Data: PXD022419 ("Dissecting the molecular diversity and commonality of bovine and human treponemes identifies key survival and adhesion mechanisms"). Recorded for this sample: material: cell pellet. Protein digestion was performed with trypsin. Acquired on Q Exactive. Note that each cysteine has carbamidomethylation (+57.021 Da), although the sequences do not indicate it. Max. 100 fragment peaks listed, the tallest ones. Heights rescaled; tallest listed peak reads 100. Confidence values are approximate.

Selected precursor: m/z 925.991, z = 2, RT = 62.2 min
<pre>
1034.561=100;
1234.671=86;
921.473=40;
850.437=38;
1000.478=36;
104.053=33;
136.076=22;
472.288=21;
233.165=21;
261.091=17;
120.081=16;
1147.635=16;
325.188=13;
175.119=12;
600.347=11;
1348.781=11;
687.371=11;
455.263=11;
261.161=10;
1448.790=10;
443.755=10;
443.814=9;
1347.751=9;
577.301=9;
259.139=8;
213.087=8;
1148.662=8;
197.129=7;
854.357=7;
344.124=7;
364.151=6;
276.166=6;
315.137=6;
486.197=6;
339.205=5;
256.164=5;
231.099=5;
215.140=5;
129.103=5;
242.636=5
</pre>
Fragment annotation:
| m/z | ion |
|---|---|
| 175.12 | y1 +R |
| 276.17 | y2 +T |
| 472.29 | y4 +PV |
| 600.35 | y5 +Q |
| 687.37 | y6 +S |
| 850.44 | y7 +Y |
| 921.47 | y8 +A |
| 1034.56 | y9 +I |
| 1147.64 | y10 +I |
| 1234.67 | y11 +S |
| 1347.75 | y12 +L |
| 1448.79 | y13 +T |
| 259.14 | y2-17 |
| 455.26 | y4-17 |
| 486.20 | b5-18 |
| 197.13 | int. PV |
| 215.14 | int. TL |
| 261.09 | int. ME |
| 325.19 | int. QPV |
| 104.05 | imm. M |
| 136.08 | imm. Y |
Candidate: AAMETLSIIAYSQPVTR, 0.99
Chemical formula: C81H135N21O26S; Calculated mass: 1849.9608 Da; Matched intensity: 72%; Cleavages seen: 12 of 16; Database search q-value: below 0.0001; Observed mass: 1849.967 Da; Residues the ladder does not order: A1-E4, P14-V15